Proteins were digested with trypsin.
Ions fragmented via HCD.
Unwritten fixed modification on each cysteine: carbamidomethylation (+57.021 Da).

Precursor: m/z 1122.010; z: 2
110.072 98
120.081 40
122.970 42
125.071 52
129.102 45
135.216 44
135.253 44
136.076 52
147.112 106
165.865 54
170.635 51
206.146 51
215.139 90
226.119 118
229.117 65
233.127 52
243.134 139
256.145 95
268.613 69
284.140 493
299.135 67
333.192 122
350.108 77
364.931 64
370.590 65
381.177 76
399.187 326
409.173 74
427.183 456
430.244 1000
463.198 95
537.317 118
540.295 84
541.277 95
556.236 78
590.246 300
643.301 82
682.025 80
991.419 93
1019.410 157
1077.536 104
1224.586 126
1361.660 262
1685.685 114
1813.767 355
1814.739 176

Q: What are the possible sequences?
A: (pyro)-QDSIYYEHFYNELQPWK (very strong, 99%)

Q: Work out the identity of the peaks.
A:
y1 +K: 147.112
y2 +W: 333.192
y3 +P: 430.244
y8: 1077.536
y10 +HF: 1361.660
b4: 427.183
b5 +Y: 590.246
b8 +YEH: 1019.410
b14: 1813.767
y1-H2O: 129.102
y4-H2O: 540.295
y4-NH3: 541.277
b4-H2O: 409.173
a4: 399.187
a8: 991.419
internal-EL-CO: 215.139
internal-QP: 226.119
internal-EL: 243.134
internal-PW-CO: 256.145
internal-PW: 284.140
imm(H): 110.072
imm(F): 120.081
imm(Y): 136.076

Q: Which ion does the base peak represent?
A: Assignment for m/z 430.244: y3, i.e. the last 3 residues (PWK), charge 1+.

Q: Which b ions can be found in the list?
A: b4, b5, b8 and b14.

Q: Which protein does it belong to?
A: Protein O-glucosyltransferase 2 (POGLUT2, Q6UW63), residues 390 to 406.